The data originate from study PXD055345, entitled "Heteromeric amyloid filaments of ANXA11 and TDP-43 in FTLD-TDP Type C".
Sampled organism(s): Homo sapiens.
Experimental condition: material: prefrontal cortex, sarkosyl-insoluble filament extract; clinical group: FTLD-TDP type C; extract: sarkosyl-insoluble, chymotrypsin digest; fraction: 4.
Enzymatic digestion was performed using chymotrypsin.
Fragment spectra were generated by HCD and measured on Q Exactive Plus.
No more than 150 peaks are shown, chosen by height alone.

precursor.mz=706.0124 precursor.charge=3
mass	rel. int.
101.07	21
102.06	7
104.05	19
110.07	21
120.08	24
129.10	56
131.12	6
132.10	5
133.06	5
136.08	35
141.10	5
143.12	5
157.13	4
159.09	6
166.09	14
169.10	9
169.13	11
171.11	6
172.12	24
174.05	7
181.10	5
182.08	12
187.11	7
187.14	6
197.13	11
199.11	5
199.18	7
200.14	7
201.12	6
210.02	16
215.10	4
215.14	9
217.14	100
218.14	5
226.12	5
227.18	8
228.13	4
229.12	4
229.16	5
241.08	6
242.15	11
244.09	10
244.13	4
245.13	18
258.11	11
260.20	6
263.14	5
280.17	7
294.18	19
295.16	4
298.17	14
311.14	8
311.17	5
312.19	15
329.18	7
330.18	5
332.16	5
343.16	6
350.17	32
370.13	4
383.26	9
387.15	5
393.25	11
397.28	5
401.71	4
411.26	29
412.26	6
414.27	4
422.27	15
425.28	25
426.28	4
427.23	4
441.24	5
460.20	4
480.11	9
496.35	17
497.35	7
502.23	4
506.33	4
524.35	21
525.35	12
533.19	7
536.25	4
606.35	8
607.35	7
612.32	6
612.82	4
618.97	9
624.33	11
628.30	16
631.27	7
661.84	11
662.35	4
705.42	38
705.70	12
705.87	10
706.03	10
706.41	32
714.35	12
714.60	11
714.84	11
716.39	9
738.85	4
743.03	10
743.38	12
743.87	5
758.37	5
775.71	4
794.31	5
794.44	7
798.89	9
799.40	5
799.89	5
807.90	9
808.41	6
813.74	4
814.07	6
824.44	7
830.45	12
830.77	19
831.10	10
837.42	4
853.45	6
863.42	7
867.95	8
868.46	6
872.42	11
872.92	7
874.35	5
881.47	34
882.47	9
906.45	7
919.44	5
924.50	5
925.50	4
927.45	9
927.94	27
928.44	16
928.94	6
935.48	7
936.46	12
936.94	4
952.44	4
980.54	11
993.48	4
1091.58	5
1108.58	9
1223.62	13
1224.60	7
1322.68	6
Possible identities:
1. MIQEEYVDQVSGLSDKKF - 99%
Modifications: none; Molecular formula: C93H146N22O32S; Calculated monoisotopic mass: 2115.0194 Da; Error: -1.9 ppm; Explained intensity: 37%; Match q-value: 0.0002; From protein: Glutamate receptor ionotropic, NMDA 2B (GRIN2B, Q13224); Residues: 654-671; Observed mass: 2115.015 Da; Stretches of unproven order: M1-I2, G12-L13, S14-D15
Assigned peaks:
mz,ion
217.14,a2
136.08,immonium Y
881.47,y8
927.94,y16-NH3^2
120.08,immonium F
101.07,immonium Q
104.05,immonium M
294.18,y2
245.13,b2
928.44,y16-NH3^2 M+1
422.27,y3
166.09,y1
1223.62,y11
743.38,y13^2
936.46,y16^2
980.54,y9
872.42,y15^2
661.84,y12^2
624.33,y5
882.47,y8 M+1
927.45,y16-H2O^2
807.90,y14^2
1108.58,y10
798.89,y14-H2O^2
872.92,y15^2 M+1
794.44,y7
631.27,b5
102.06,immonium E
863.42,y15-H2O^2
1322.68,y12
808.41,y14^2 M+1
343.16,VDQ internal
612.32,y11^2
928.94,y16-NH3^2 M+2
226.12,VSG-H2O internal
799.40,y14-H2O^2 M+1
387.15,QEE internal
1091.58,y10-NH3
441.24,y8^2
218.14,a2 M+1
743.87,y13^2 M+1
799.89,y14-H2O^2 M+2
502.23,b4
244.13,VSG internal
612.82,y11^2 M+1